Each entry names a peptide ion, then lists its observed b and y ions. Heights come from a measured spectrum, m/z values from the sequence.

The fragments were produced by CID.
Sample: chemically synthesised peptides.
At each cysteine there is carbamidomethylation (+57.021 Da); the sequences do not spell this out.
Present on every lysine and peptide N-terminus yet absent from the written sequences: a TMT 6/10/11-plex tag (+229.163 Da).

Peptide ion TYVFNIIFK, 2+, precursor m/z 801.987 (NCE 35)
331.218|130 = b1
376.276|420 = y1
432.281|30 = y5 2+
494.281|230 = b2
505.815|40 = y6 2+
523.344|330 = y2
593.350|360 = b3
636.428|460 = y3
740.418|290 = b4
749.512|300 = y4
854.461|1000 = b5
863.555|180 = y5
967.545|410 = b6
1010.624|340 = y6
1080.629|290 = b7
1109.692|120 = y7
1227.698|320 = b8
1272.755|110 = y8

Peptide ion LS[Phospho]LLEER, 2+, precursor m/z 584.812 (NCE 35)
175.119|100 = y1
304.162|1000 = y2
343.254|70 = b1
413.689|80 = y6 2+
433.204|190 = y3
510.253|130 = b2
546.288|310 = y4
623.337|60 = b3
659.372|400 = y5
736.421|180 = b4
826.371|40 = y6
865.463|530 = b5
994.506|100 = b6

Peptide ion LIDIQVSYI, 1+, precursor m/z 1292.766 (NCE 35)
456.338|122 = b2
571.365|1000 = b3
684.449|512 = b4
812.508|951 = b5
911.576|634 = b6
950.519|24 = y8
998.608|439 = b7
1161.672|122 = b8

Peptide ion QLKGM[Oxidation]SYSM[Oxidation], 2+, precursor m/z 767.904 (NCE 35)
253.085|30 = y2
358.229|140 = b1
416.149|20 = y3
443.300|90 = b4 2+
471.313|160 = b2
503.181|40 = y4
516.817|190 = b5 2+
560.333|150 = b6 2+
589.293|10 = y8 2+
641.865|590 = b7 2+
650.216|90 = y5
685.381|1000 = b8 2+
707.237|80 = y6
828.571|220 = b3
885.592|30 = b4
1032.628|50 = b5
1064.495|100 = y7
1119.660|30 = b6
1177.579|110 = y8
1282.723|30 = b7
1369.755|20 = b8

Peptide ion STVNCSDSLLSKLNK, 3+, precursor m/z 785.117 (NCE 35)
317.202|36 = b1
376.276|190 = y1
418.250|60 = b2
480.834|71 = y4 2+
490.319|190 = y2
517.318|95 = b3
524.350|179 = y5 2+
580.892|95 = y6 2+
603.403|226 = y3
631.361|107 = b4
637.434|60 = y7 2+
680.950|1000 = y8 2+
738.464|83 = y9 2+
791.392|48 = b5
861.995|71 = y11 2+
875.974|310 = b12 2+
878.424|60 = b6
919.016|214 = y12 2+
932.516|143 = b13 2+
960.661|60 = y4
968.551|107 = y13 2+
989.538|250 = b14 2+
993.451|428 = b7
1019.074|190 = y14 2+
1047.693|190 = y5
1080.483|71 = b8
1160.777|71 = y6
1193.567|60 = b9
1306.651|60 = b10
1360.893|24 = y8
1393.683|36 = b11
1864.025|12 = b13